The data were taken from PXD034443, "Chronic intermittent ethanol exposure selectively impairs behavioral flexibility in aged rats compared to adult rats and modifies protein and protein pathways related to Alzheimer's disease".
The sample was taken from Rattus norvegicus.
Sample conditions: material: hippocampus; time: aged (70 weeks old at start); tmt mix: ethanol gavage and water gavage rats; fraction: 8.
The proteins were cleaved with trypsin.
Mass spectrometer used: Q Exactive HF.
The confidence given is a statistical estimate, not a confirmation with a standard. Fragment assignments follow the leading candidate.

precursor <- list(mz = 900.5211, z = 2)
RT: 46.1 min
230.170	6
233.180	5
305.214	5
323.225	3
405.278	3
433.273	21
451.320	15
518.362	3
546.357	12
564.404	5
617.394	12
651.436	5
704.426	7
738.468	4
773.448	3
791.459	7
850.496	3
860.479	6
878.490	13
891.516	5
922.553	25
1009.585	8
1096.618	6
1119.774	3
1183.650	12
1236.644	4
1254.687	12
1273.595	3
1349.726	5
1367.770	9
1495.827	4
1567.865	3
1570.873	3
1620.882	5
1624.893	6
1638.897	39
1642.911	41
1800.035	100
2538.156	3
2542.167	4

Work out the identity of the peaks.
451.320 (y1 +K[TMTpro]), 564.404 (y2 +L), 651.436 (y3 +S), 738.468 (y4 +S), 922.553 (y6 +PS), 1009.585 (y7 +S), 1096.618 (y8 +S), 1183.650 (y9 +S), 1254.687 (y10 +A), 1367.770 (y11 +I), 433.273 (b1 +[TMTpro]-Q), 546.357 (b2 +I), 617.394 (b3 +A), 704.426 (b4 +S), 791.459 (b5 +S), 878.490 (b6 +S), 1236.644 (b10), 1349.726 (b11 +L), 773.448 (b5-H2O), 860.479 (b6-H2O), 405.278 (a1), 518.362 (a2), 850.496 (a6), 891.516 (p-H2O 2+), 1800.035 (p), 305.214 (intact tag)

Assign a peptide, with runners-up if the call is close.
[TMTpro]-QIASSSPSSSLK[TMTpro]
Confidence in the match: 99%

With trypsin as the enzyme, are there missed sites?
Count: 0.

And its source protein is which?
Protein TANC2 (Tanc1, A6JF67), residues 436 to 447.

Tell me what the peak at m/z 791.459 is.
The peak at m/z 791.459 is b5: the first 5 residues (QIASS), charge 1+.